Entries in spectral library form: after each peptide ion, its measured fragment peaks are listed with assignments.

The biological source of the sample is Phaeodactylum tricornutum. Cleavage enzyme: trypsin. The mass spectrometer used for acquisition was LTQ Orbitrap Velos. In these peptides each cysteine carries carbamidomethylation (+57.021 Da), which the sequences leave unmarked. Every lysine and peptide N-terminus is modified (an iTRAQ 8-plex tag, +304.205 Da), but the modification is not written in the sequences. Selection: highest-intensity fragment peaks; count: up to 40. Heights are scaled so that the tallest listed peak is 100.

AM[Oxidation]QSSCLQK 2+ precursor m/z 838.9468
[133.04, 11] "Imm-C(cam)" | [141.09, 19] | [143.10, 25] | [145.11, 30] | [147.11, 18]
[157.10, 50] | [158.08, 29] | [159.10, 85] | [160.09, 48] | [161.11, 88]
[162.10, 46] | [162.11, 100] | [163.10, 58] | [201.18, 84] | [203.18, 41]
[204.15, 25] | [205.14, 15] | [219.19, 65] | [221.19, 23] | [243.12, 10]
[305.21, 21] "intact tag" | [348.25, 11] "a1" | [376.25, 81] "b1" | [451.32, 45] "y1" | [459.29, 22] "b2-CH4SO"
[523.28, 14] "b2" | [579.38, 20] "y2" | [587.34, 18] "b3-CH4SO" | [651.35, 10] "b3" | [674.38, 10] "b4-CH4SO"
[692.46, 11] "y3" | [806.95, 15] "precursor-CH4SO++" | [852.49, 9] "y4" | [893.44, 10] | [921.44, 12] "b6-CH4SO"
[985.44, 11] "b6" | [1026.56, 11] "y6" | [1034.52, 13] "b7-CH4SO" | [1162.58, 12] "b8-CH4SO" | [1308.68, 41]
Match confidence: firm, 99%

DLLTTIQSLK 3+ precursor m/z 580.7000
[101.07, 7] "Imm-Q" | [219.19, 13] | [282.70, 7] "y2++" | [305.21, 12] "intact tag" | [323.71, 7]
[365.23, 12] | [381.24, 15] "y4-H2O++" | [390.25, 18] "y4++" | [406.74, 55] | [415.75, 69]
[450.31, 8] | [451.32, 100] "y1" | [472.29, 39] | [481.30, 10] | [533.32, 13] "b2"
[548.37, 9] | [564.40, 53] "y2" | [568.69, 8] | [574.69, 12] "precursor-H2O+++" | [588.84, 16]
[646.40, 24] "b3" | [650.43, 8] | [651.43, 75] "y3" | [682.41, 12] | [713.93, 12]
[729.44, 11] "b4-H2O" | [738.95, 14] | [747.45, 21] "b4" | [761.48, 14] "y4-H2O" | [762.46, 21] "y4-NH3"
[779.49, 73] "y4" | [804.48, 7] | [820.01, 15] | [830.49, 45] "b5-H2O" | [848.50, 57] "b5"
[892.58, 8] "y5" | [943.57, 14] "b6-H2O" | [961.59, 32] "b6" | [1089.65, 7] "b7" | [1158.66, 13] "b8-H2O"
Match confidence: firm, 99%

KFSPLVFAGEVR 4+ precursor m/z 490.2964
[175.12, 4] "y1" | [183.15, 3] | [191.12, 4] "internal-FA-CO" | [219.11, 4] "internal-FA" | [219.19, 2]
[257.16, 3] "y2-NH3" | [266.15, 2] "y5++" | [274.19, 12] "y2" | [318.54, 11] | [324.54, 7]
[339.68, 5] "y6++" | [350.89, 2] | [356.89, 3] | [369.26, 11] "b1++" | [394.58, 2]
[403.23, 2] "y3" | [428.79, 2] | [442.79, 9] "b2++" | [451.32, 3] | [460.25, 41] "y4"
[472.31, 2] | [476.80, 3] | [477.30, 27] "b3-H2O++" | [485.81, 4] | [486.31, 46] "b3++"
[503.83, 3] | [520.84, 2] | [525.83, 6] "b4-H2O++" | [531.29, 38] "y5" | [534.84, 4] "b4++"
[577.38, 23] | [590.87, 9] | [591.37, 100] "b5++" | [626.91, 7] | [640.40, 5]
[640.91, 41] "b6++" | [678.36, 52] "y6" | [700.45, 2] | [714.44, 5] "b7++" | [777.42, 13] "y7"
Match confidence: firm, 99%